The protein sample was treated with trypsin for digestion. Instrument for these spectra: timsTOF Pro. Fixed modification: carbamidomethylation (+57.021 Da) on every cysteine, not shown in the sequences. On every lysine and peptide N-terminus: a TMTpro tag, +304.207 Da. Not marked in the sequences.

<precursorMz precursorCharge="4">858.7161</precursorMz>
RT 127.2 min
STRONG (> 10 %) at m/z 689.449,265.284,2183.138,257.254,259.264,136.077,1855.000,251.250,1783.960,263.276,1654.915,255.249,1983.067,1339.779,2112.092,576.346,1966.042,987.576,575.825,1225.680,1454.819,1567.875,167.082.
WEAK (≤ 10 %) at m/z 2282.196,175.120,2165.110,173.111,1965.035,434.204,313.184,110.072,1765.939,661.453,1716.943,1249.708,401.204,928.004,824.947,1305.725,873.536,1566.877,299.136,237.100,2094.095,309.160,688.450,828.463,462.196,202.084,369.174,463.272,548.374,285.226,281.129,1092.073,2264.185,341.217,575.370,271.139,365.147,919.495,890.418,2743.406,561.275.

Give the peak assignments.
110.072 is imm H; 136.077 is imm Y; 175.120 is y1; 202.084 is SN internal; 299.136 is PSN internal; 365.147 is SNY internal; 401.204 is AESI internal; 462.196 is PSNY internal; 548.374 is a3; 661.453 is a4; 689.449 is b4; 873.536 is b6; 919.495 is y14-NH3++; 928.004 is y14++; 987.576 is b7; 1092.073 is y17++; 1249.708 is b9; 1339.779 is y9; 1454.819 is y10; 1567.875 is y11; 1654.915 is y12; 1765.939 is y13-H2O; 1783.960 is y13; 1855.000 is y14; 1965.035 is y15-H2O; 1966.042 is y15-NH3; 1983.067 is y15; 2094.095 is y16-H2O; 2112.092 is y16; 2165.110 is y17-H2O; 2183.138 is y17; 2264.185 is y18-H2O; 2282.196 is y18; 2743.406 is y22

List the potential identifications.
TGLIPSNYVAEQAESIDNPLHEAAKR
Match probability: 0.99
Other candidates: n/a

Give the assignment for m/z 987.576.
m/z 987.576 is b7: the first 7 residues (TGLIPSN), charge 1+.

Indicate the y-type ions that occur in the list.
y1, y9, y10, y11, y12, y13, y14, y15, y16, y17, y18 and y22.